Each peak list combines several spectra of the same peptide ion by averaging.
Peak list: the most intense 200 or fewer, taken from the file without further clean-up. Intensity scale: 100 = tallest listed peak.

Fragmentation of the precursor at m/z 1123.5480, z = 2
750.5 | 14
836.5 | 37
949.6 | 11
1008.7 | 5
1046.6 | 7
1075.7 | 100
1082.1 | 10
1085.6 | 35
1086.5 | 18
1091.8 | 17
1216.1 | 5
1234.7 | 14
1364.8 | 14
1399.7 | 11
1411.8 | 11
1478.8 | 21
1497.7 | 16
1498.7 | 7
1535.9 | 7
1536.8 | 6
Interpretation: KGSTS[Phospho]NINMIGNLSPQTYIK (prob. 0.35) / KGS[Phospho]TSNINMIGNLSPQTYIK (prob. 0.35) / KGST[Phospho]SNINMIGNLSPQTYIK (prob. 0.20)
Positional isomers that this scan does not fully resolve.
Ions assigned under the best match:
* 836.5 = y7
* 949.6 = y8
* 1364.8 = y12
* 1478.8 = y13
* 1497.7 = b14
* 1046.6 = y9-NH3
* 750.5 = b7-H2O
* 1085.6 = b11-H3PO4
* 1399.7 = b14-H3PO4
* 1086.5 = b11-H3PO4 iso1
* 1498.7 = b14 iso1

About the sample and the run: Origin (species): Plasmodium falciparum. How were the ions fragmented? By CID. Fragments were measured at unit resolution, so match them within 0.5 m/z.